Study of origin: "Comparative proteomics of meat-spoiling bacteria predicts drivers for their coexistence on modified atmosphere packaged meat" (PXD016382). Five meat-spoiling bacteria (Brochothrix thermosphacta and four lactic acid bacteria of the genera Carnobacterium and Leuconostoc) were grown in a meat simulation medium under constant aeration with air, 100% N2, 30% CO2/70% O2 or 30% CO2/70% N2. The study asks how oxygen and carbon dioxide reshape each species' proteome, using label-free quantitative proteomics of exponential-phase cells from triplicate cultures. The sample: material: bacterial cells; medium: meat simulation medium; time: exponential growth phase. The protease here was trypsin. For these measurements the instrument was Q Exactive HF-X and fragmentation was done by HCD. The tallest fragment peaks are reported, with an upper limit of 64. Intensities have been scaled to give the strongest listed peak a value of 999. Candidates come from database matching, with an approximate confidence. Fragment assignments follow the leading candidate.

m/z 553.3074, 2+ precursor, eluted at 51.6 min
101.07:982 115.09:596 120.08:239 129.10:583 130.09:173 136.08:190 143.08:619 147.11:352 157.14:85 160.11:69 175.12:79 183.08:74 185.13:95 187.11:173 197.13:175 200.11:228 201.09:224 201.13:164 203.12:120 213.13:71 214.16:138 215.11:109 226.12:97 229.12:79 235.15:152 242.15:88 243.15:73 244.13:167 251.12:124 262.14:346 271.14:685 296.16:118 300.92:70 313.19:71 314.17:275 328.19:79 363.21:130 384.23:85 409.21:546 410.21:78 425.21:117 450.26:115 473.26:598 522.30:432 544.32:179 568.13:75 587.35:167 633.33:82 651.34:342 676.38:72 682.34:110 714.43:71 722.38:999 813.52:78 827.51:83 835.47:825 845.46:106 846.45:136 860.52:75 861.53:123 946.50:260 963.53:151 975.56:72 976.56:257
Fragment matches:
147.11  y1 +K
262.14  y2 +S[+27.9949]
409.21  y3 +F
522.30  y4 +I
651.34  y5 +E
722.38  y6 +A
835.47  y7 +L
963.53  y8 +Q
143.08  b2 +AA
271.14  b3 +Q
384.23  b4 +L
129.10  y1-H2O
130.09  y1-NH3
244.13  y2-H2O
633.33  y5-H2O
946.50  y8-NH3
473.26  y8-H2O++
115.09  a2
243.15  a3
157.14  internal LA-CO
183.08  internal AE-H2O
185.13  internal LA
200.11  internal AQ
201.09  internal AE
214.16  internal QL-CO
242.15  internal QL
296.16  internal LAE-H2O
313.19  internal AQL
314.17  internal LAE
101.07  immonium Q
120.08  immonium F
Candidate: AAQLAEIFS[+27.9949]K (prob. 0.90)
Modifications: formylation on S9
Molecular formula: C50H80N12O16
Mass error: +16.9 ppm
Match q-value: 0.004
Organism: Leuconostoc gelidum
Measured neutral mass: 1104.600 Da